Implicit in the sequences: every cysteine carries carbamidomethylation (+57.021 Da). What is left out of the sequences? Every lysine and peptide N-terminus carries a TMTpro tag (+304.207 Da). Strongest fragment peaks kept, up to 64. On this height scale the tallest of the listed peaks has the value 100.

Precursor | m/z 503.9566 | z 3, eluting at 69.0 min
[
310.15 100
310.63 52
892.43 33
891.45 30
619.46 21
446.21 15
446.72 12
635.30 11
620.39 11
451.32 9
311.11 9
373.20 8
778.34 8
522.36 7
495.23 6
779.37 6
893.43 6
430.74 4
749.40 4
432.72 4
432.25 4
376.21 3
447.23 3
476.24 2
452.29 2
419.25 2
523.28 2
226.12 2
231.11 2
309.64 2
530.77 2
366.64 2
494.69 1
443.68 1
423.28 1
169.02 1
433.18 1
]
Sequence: WGDDIPAK
Confidence in the match: almost certain
Mods: only the fixed ones
Theoretical neutral mass: 1508.8484 Da
Precursor error: -0.3 ppm
Explained intensity: 57%
Backbone bonds with an ion: 4 of 7
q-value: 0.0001
Measured neutral mass: 1508.848 Da
Stretches of unproven order: W1-D4
What each peak is: y3++ = 310.15 | b5++ = 446.21 | y1 = 451.32 | y1 iso1 = 452.29 | b6++ = 495.23 | y2 = 522.36 | y2 iso1 = 523.28 | y3 = 619.46 | y3 iso1 = 620.39 | a3 = 635.30 | b4 = 778.34 | b5 = 891.45

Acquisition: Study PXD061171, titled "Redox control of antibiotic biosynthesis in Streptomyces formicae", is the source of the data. The sample is from Streptomyces formicae. Conditions of this sample: material: whole-cell biomass; medium: SFM agar; time: 5 days growth. The protease used was trypsin. Spectra were recorded on Orbitrap Eclipse using CID fragmentation. Fragments were measured at unit resolution, so match them within 0.5 m/z.